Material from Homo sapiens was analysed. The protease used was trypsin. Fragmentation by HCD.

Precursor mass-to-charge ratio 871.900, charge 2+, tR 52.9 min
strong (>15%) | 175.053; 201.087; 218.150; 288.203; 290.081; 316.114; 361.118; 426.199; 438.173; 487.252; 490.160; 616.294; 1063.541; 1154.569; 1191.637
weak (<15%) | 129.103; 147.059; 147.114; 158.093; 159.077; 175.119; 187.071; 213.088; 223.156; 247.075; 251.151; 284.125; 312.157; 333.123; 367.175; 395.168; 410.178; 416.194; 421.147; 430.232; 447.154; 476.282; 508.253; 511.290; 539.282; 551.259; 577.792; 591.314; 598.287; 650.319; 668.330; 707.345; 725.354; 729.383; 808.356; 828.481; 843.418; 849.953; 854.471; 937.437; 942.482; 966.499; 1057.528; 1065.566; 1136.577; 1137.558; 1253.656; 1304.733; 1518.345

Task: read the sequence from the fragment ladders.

From precursor m/z 871.900 and charge 2+, the neutral mass comes to 1741.785 Da.

y series (read from the C-terminus; start 19.018, water plus a proton):
y1 147.114: +128.096 = K
y2 218.150: +71.036 = A
y4 430.232: +212.082 = a gap that could be D + P
y5 487.252: +57.020 = G
y6 616.294: +129.042 = E
y7 729.383: +113.089 = L/I
y8 843.418: +114.035 = N
y9 942.482: +99.064 = V
y10 1057.528: +115.046 = D
y11 1154.569: +97.041 = P
y12 1253.656: +99.087 = V
Delta mass, final y ion to intact peptide (MH+): 489.14 = a gap of unknown composition

b ions read from the N-terminal end; the starting point is a proton (1.007):
b 175.053: +174.046 = a mass that would fit S + S
b 290.081: +115.028 = D
b 361.118: +71.037 = A
b 490.160: +129.042 = E

The steps fix [174.046 Da]DAEVPDVNLEG[212.082 Da]AK, where a mass stands for residues that they leave open. Any L could be I.

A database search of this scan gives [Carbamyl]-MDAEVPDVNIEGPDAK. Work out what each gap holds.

The gap of 174.046 is [Carbamyl]-M, calculated 174.046.
The gap of 212.082 is PD, calculated 212.080.
The peptide's calculated mass is 1741.783 Da.

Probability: 99%
Peak identities: 129.103 y1-H2O+, 147.059 a1+, 147.114 y1+, 159.077 internal DA-CO, 175.053 b1+, 187.071 internal DA, 201.087 internal AE, 213.088 internal PD, 218.150 y2+, 284.125 internal EGP, 290.081 b2+, 312.157 internal VPD, 316.114 internal DAE, 333.123 a3+, 361.118 b3+, 426.199 internal PDVN, 430.232 y4+, 487.252 y5+, 490.160 b4+, 539.282 internal PDVNI, 577.792 y11++, 598.287 y6-H2O+, 616.294 y6+, 668.330 internal PDVNIE, 729.383 y7+, 843.418 y8+, 942.482 y9+, 1057.528 y10+, 1136.577 y11-H2O+, 1137.558 y11-NH3+, 1154.569 y11+, 1253.656 y12+